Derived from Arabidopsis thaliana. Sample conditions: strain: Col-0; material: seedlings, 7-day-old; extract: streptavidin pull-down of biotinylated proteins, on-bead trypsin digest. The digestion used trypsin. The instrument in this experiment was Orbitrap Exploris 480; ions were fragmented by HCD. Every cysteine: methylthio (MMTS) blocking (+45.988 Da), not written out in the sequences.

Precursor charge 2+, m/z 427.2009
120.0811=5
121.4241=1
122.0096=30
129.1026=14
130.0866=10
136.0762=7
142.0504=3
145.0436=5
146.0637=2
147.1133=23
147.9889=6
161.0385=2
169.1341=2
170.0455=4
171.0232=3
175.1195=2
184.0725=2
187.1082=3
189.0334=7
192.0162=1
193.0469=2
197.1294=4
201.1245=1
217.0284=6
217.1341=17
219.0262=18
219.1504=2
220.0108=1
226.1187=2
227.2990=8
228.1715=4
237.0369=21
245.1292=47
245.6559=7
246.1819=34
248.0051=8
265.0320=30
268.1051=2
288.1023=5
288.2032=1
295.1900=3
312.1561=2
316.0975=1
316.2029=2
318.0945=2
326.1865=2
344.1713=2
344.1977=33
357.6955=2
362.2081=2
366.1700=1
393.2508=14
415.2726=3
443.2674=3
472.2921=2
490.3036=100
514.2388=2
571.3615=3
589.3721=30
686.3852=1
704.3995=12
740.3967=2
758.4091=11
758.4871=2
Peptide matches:
1. CDVPFVK, high
PTMs: only the fixed ones
Formula: C38H60N8O10S2
Explained intensity: 76%
Observed mass: 852.387 Da
Peak assignments:
y4+: 490.3036
internal-PF: 245.1292
y2+: 246.1819
internal-VPF: 344.1977
y5+: 589.3721
b2+: 265.0320
a1+: 122.0096
y1+: 147.1133
a2+: 237.0369
internal-PF-CO: 217.1341
y3+: 393.2508
y1-H2O+: 129.1026
y6+: 704.3995
y1-NH3+: 130.0866
y4++: 245.6559
immonium F: 120.0811
internal-VP: 197.1294
y2-H2O+: 228.1715
internal-VPFV: 443.2674
y5++: 295.1900
internal-VP-CO: 169.1341
y4-H2O+: 472.2921
internal-DVP: 312.1561
y6-H2O+: 686.3852